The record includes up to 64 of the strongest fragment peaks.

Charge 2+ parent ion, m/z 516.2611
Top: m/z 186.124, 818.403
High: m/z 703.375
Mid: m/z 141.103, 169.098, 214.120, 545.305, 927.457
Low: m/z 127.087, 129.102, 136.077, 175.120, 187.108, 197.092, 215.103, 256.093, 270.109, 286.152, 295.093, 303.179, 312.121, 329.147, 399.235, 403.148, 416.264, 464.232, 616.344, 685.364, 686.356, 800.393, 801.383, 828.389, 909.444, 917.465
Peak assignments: 175.120 = y1 +R, 303.179 = y2 +Q, 416.264 = y3 +L, 545.305 = y4 +E, 616.344 = y5 +A, 703.375 = y6 +S, 818.403 = y7 +D, 917.465 = y8 +V, 214.120 = b2 +NV, 329.147 = b3 +D, 286.152 = y2-NH3, 399.235 = y3-NH3, 685.364 = y6-H2O, 686.356 = y6-NH3, 800.393 = y7-H2O, 801.383 = y7-NH3, 197.092 = b2-NH3, 312.121 = b3-NH3, 186.124 = a2, 187.108 = int(VD-CO), 215.103 = int(VD), 403.148 = int(DSAE)
Peptide call: NVDSAELQR [0.99]
Modifications: none | Elemental formula: C41H70N14O17 | Precursor error: +3.2 ppm | From protein: Collagen alpha-3(VI) chain isoform X2 (COL6A3, A0A6J0UD58) | Protein positions: 1581-1589 | Stretches of unproven order: none

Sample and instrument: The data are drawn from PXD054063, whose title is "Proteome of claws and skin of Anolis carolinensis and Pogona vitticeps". Species listed for the study: Anolis carolinensis and Pogona vitticeps. Conditions of this sample: material: back skin. Enzyme: trypsin. Instrument: Orbitrap Exploris 480, HCD.